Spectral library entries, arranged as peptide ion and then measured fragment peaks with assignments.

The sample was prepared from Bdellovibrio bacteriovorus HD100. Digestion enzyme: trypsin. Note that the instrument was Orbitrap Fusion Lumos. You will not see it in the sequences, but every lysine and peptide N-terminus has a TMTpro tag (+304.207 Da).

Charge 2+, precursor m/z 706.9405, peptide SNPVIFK
1257.759:45
1255.750:47
1251.740:100
1251.557:8
1250.744:7
1240.739:6
1183.709:8
1180.691:10
1108.671:13
1021.638:21 (y6)
962.561:20 (b6)
934.572:8 (a6)
907.593:76 (y5)
863.460:5
815.494:68 (b5)
813.405:5
811.307:5
810.540:4 (y4)
805.429:5
787.502:11 (a5)
750.467:6
746.461:9
711.473:61 (y3)
702.409:74 (b4)
698.430:21 (prec-NH3++)
689.418:4
685.382:6 (b4-NH3)
674.415:27 (a4)
637.420:7
603.343:16 (b3)
598.446:6
598.387:84 (y2)
538.352:13
523.319:6
506.289:74 (b2)
488.279:10 (b2-H2O)
478.296:13 (a2)
477.207:6
451.319:69 (y1)
392.245:36 (b1)
388.287:6
364.251:9 (a1)
323.226:11
305.214:27 (whole tag)
247.168:5
233.181:17
230.170:21
226.827:96
226.811:26
212.103:4 (int(NP))
How sure: 99%

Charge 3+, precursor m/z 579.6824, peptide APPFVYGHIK
1426.805:2
1422.786:2
1415.779:2
1414.756:5
1361.788:4 (y9)
1264.729:4 (y8)
1206.666:5
1204.666:4
1200.655:6
1167.685:2 (y7)
1036.720:1
1036.578:25 (b7)
1035.573:1
1020.618:3 (y6)
979.556:11 (b6)
951.554:1
921.547:21 (y5)
911.474:5
816.493:32 (b5)
798.393:5
791.460:7
790.457:6
788.455:6
758.484:28 (y4)
717.425:64 (b4)
701.463:17 (y3)
689.431:11 (a4)
681.398:47 (y9++)
661.333:10 (int(PPFVYG))
632.872:7 (y8++)
629.865:2
604.312:8 (int(PPFVY))
587.322:8 (b8++)
576.318:4
573.324:9
564.403:67 (y2)
562.352:9
561.367:4
473.304:13 (b2)
461.273:9 (y5++)
451.319:90 (y1)
450.315:4
441.249:18 (int(PPFV))
413.255:13
408.750:5
388.288:6
379.746:11 (y4++)
376.251:100 (b1)
359.215:6
358.151:10 (int(YGH))
351.235:25 (y3++)
348.256:9 (a1)
342.181:9 (int(PPF))
305.214:11 (whole tag)
285.682:16
251.150:4 (int(HI))
245.129:3 (int(PF))
237.155:29
233.180:2
230.170:8
226.831:8
226.814:9
223.155:6 (int(HI-CO))
110.071:34 (Imm-H)
How sure: 99%